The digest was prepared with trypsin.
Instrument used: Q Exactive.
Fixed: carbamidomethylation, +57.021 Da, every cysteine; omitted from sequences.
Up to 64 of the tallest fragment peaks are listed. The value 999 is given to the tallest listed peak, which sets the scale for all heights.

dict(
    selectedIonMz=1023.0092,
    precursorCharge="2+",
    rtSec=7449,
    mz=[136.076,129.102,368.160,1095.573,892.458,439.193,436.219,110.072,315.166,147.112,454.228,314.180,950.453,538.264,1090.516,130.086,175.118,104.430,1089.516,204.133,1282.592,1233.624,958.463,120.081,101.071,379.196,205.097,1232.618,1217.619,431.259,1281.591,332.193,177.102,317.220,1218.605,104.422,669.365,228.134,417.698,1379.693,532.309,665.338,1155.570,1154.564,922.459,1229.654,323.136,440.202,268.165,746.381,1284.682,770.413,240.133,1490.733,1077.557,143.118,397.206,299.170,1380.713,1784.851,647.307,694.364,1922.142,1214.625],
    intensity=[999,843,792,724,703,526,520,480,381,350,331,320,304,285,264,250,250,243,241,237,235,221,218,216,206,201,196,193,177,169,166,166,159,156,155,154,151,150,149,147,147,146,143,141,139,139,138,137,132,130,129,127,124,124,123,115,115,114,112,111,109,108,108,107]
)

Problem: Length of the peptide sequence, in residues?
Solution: It has 18 residues.

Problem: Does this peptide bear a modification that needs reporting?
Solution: The answer is no.

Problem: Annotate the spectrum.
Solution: 147.112 is y1, 204.133 is y2, 332.193 is y3, 431.259 is y4, 532.309 is y5, 669.365 is y6, 770.413 is y7, 1095.573 is y10, 1232.618 is y11, 1379.693 is y12, 205.097 is b2, 368.160 is b3, 439.193 is b4, 538.264 is b5, 950.453 is b8, 129.102 is y1-H2O, 130.086 is y1-NH3, 314.180 is y3-H2O, 315.166 is y3-NH3, 1077.557 is y10-H2O, 1214.625 is y11-H2O, 1490.733 is y13-NH3, 177.102 is a2, 922.459 is a8, 228.134 is int VQ, 299.170 is int AVQ, 101.071 is immonium Q, 110.072 is immonium H, 120.081 is immonium F, 136.076 is immonium Y, 1233.624 is y11 13C

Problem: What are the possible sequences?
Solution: GFYAVQFHPEVTHTVQGK (fairly confident)

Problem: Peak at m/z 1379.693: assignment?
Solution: You are looking at y12 at m/z 1379.693, which corresponds to the last 12 residues (FHPEVTHTVQGK), charge 1+.

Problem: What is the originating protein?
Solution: GMP synthase [glutamine-hydrolyzing] (guaA, Q7WK13), residues 172 to 189.

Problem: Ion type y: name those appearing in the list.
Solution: y1, y2, y3, y4, y5, y6, y7, y10, y11 and y12.